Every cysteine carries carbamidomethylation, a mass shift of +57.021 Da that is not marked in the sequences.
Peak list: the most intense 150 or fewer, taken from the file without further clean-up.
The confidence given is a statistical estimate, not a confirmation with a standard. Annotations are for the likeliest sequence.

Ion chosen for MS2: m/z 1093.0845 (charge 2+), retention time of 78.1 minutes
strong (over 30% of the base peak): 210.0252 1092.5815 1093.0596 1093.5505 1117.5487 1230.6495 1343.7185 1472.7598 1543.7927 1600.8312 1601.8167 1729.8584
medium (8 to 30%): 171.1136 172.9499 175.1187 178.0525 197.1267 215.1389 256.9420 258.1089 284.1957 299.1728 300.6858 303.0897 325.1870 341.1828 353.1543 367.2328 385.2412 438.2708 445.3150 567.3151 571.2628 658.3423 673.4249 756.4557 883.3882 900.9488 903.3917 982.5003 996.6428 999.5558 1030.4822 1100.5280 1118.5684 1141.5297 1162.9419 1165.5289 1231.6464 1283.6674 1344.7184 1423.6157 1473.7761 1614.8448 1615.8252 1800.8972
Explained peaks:
- 171.1136: b2
- 197.1267: int. LT-H2O
- 215.1389: int. LT
- 284.1957: b3
- 367.2328: b4-H2O
- 385.2412: b4
- 438.2708: b5-H2O
- 445.3150: y4
- 567.3151: b6-H2O
- 900.9488: y16++
- 1100.5280: y9-NH3
- 1117.5487: y9
- 1230.6495: y10
- 1231.6464: y10 13C
- 1343.7185: y11
- 1344.7184: y11 13C
- 1472.7598: y12
- 1543.7927: y13
- 1600.8312: y14
- 1729.8584: y15
- 1800.8972: y16
Suggested sequence: GILTAEGAEIINEENWGLKK, 0.99
Modifications: none
Elemental formula: C97H157N25O32
Theoretical neutral mass: 2184.1426 Da
Bond coverage: 11 of 19
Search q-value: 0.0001

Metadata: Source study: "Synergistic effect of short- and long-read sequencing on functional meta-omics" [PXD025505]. The sample: organism: human gut metagenome; material: feces; clinical group: healthy; extract: protein fraction from sequential DNA/RNA/protein extraction, in-gel tryptic digest. Proteins were digested with trypsin. Instrument = Q Exactive HF.